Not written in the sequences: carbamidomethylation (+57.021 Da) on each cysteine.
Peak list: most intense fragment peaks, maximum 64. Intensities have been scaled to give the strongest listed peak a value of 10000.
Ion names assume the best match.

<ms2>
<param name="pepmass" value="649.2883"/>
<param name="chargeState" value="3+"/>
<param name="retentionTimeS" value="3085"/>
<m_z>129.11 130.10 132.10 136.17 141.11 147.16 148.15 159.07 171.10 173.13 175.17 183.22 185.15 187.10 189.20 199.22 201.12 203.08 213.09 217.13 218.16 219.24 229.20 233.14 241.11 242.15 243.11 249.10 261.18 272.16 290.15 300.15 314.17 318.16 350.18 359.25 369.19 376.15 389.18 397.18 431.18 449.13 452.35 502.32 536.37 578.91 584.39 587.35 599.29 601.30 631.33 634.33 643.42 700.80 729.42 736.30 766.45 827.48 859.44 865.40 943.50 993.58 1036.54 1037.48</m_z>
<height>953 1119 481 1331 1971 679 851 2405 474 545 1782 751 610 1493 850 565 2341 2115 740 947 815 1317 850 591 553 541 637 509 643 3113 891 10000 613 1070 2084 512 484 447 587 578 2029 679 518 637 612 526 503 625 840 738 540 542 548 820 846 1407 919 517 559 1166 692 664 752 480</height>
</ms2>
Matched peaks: {"136.17": "immonium Y", "159.07": "immonium W", "175.17": "y1", "201.12": "a2", "229.20": "b2", "272.16": "y2-NH3", "300.15": "y4++", "397.18": "b3-H2O", "452.35": "y3", "578.91": "y8++", "599.29": "y4", "634.33": "y9-H2O++", "700.80": "y10++", "736.30": "y5", "766.45": "y11++", "859.44": "y12++", "865.40": "y6", "993.58": "y7"}
Candidate: EVWMDEYKEHFYNR, probability 99%
Chemical formula: C89H120N22O26S
Taxon: Homo sapiens
Specificity: one end was not made by the enzyme

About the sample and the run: The sample material stems from Homo sapiens. Conditions of this sample: run type: fraction series; strain: HCCLM3; material: cultured cells; health: hepatocellular carcinoma; medium: DMEM with 10% fetal bovine serum; extract: whole-cell lysate tryptic peptides, high-pH reversed-phase fractionated; fraction: 3. Enzyme used for proteolysis: trypsin. The instrument was Q Exactive HF, and the fragmentation method was HCD. Fragment masses are of low resolution, good to about 0.5 m/z.